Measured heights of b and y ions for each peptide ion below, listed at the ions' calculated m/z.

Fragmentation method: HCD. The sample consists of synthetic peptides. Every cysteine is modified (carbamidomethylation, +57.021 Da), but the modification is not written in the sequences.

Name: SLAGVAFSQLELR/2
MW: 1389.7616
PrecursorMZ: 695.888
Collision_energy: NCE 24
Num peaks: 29
175.1190 6 y1
201.1234 26 b2
272.1605 13 b3
288.2030 9 y2
329.1819 22 b4
373.2138 1 y6^2
417.2456 9 y3
428.2504 24 b5
446.7480 1 y7^2
482.2665 4 y8^2
499.2875 10 b6
530.3297 8 y4
531.8007 2 y9^2
560.3115 3 y10^2
595.8300 17 y11^2
646.3559 4 b7
652.3721 1 y12^2
658.3882 9 y5
733.3879 1 b8
745.4203 36 y6
861.4465 1 b9
892.4887 53 y7
963.5258 100 y8
974.5306 1 b10
1062.5942 8 y9
1103.5731 1 b11
1119.6157 20 y10
1190.6528 15 y11
1216.6572 1 b12

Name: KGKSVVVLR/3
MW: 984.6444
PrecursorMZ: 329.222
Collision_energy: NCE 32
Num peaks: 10
175.1190 88 y1
186.1237 14 b2
288.2030 53 y2
314.2187 5 b3
387.2714 100 y3
401.2507 2 b4
486.3398 42 y4
500.3191 5 b5
585.4083 5 y5
672.4403 10 y6

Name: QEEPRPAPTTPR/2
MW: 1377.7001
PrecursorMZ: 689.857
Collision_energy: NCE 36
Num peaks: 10
175.1190 24 y1
258.1085 9 b2
272.1717 16 y2
496.7854 100 y9^2
561.3067 17 y10^2
571.3198 15 y5
640.3049 17 b5
739.4097 64 y7
808.3948 5 b7
1107.5430 19 b10

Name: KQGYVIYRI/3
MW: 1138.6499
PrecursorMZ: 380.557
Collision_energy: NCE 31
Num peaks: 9
132.1019 7 y1
257.1608 6 b2
288.2030 5 y2
314.1823 5 b3
451.2664 100 y3
477.2456 18 b4
564.3504 47 y4
576.3140 12 b5
663.4188 4 y5

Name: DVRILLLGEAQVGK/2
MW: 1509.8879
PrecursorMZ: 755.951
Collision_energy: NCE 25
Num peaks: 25
147.1128 10 y1
204.1343 28 y2
303.2027 21 y3
371.2037 6 b3
431.2613 5 y4
484.2878 1 b4
502.2984 12 y5
505.3057 4 b9^2
540.8242 6 b10^2
597.3719 5 b5
604.8535 3 b11^2
648.9036 2 y12^2
654.3877 3 b12^2
688.3624 9 y7
698.4377 100 y13^2
710.4559 10 b6
801.4465 6 y8
823.5400 14 b7
880.5615 3 b8
914.5306 4 y9
1009.6041 13 b9
1080.6411 6 b10
1208.6997 15 b11
1307.7682 11 b12
1364.7897 3 b13

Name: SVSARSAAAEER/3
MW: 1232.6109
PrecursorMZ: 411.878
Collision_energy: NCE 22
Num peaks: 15
175.1190 1 y1
187.1077 8 b2
252.6243 1 y4^2
274.1397 1 b3
304.1616 1 y2
433.2041 1 y3
445.2279 1 y8^2
480.7465 3 y9^2
504.2412 2 y4
524.2625 100 y10^2
573.7968 2 y11^2
575.2784 1 y5
659.3471 1 b7
730.3842 1 b8
733.3475 1 y7

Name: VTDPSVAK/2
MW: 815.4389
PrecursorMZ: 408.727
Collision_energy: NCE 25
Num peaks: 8
147.1128 14 y1
201.1234 54 b2
218.1499 4 y2
316.1503 4 b3
359.1925 3 y7^2
501.3031 97 y5
616.3301 100 y6
717.3777 86 y7

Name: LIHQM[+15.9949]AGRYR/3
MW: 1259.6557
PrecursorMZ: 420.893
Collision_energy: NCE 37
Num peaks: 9
175.1190 100 y1
311.6746 41 y5^2
338.1823 41 y2
364.2343 28 b3
385.1923 20 y6^2
449.2216 64 y7^2
517.7510 55 y8^2
551.3049 13 y4
622.3420 30 y5

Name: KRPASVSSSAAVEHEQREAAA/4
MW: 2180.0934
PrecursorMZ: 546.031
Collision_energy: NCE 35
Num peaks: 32
161.0921 10 y2
227.1503 2 b4^2
270.6663 15 b5^2
285.2033 7 b2
320.2005 35 b6^2
363.7165 28 b7^2
381.2156 2 b12^3
407.2325 10 b8^2
424.2299 5 b13^3
450.7485 5 b9^2
453.2932 10 b4
456.2201 25 y8^2
485.8989 2 y14^3
486.2671 5 b10^2
517.2729 12 y5
520.7414 15 y9^2
521.7856 5 b11^2
540.3253 35 b5
570.2756 31 y10^2
605.7942 69 y11^2
639.3937 31 b6
641.3127 74 y12^2
645.3315 21 y6
674.3435 8 b19^3
684.8287 99 y13^2
726.4257 19 b7
728.3448 100 y14^2
771.8608 80 y15^2
774.3741 29 y7
911.4330 26 y8
1040.4756 21 y9
1139.5439 7 y10

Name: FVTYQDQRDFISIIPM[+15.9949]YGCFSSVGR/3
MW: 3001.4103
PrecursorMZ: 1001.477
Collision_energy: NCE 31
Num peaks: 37
175.1190 7 y1
232.1404 10 y2
247.1441 29 b2
331.2088 4 y3
348.1918 15 b3
418.2408 6 y4
505.2729 10 y5
516.7320 2 y9^2
577.2673 15 b9^2
590.2497 2 y10^2
638.7761 66 y11^2
650.8015 19 b10^2
652.3413 10 y6
695.3181 5 y12^2
707.3435 5 b11^2
750.8595 9 b12^2
751.8602 4 y13^2
754.3406 4 b6
812.3719 10 y7
869.3934 31 y8
882.3992 2 b7
1032.4568 42 y9
1038.5004 5 b8
1125.0458 2 y19^2
1153.5272 17 b9
1179.4922 7 y10
1246.5885 2 y21^2
1249.5796 2 b20^2
1276.5449 100 y11
1300.5957 16 b10
1389.6290 9 y12
1413.6797 5 b11
1414.6566 6 b24^2
1500.7118 11 b12
1589.7451 2 y14
1613.7958 14 b13
1726.8799 20 b14

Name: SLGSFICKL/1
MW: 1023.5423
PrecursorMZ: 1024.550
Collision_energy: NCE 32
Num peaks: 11
201.1234 15 b2
258.1448 12 b3
260.1969 28 y2
345.1768 17 b4
420.2275 100 y3
492.2453 38 b5
533.3116 26 y4
605.3293 21 b6
680.3800 18 y5
824.4335 27 y7
893.4550 15 b8

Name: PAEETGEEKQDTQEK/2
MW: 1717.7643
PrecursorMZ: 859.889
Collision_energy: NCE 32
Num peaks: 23
147.1128 20 y1
169.0972 69 b2
276.1554 38 y2
298.1397 90 b3
404.2140 17 y3
427.1823 72 b4
505.2617 73 y4
528.2300 30 b5
620.2886 35 y5
711.3232 19 y12^2
714.2941 28 b7
748.3472 37 y6
775.8445 56 y13^2
786.8366 22 b14^2
811.3630 56 y14^2
843.3367 17 b8
876.4421 40 y7
1005.4847 36 y8
1191.5488 100 y10
1214.5172 47 b11
1292.5964 75 y11
1421.6390 35 y12
1550.6816 19 y13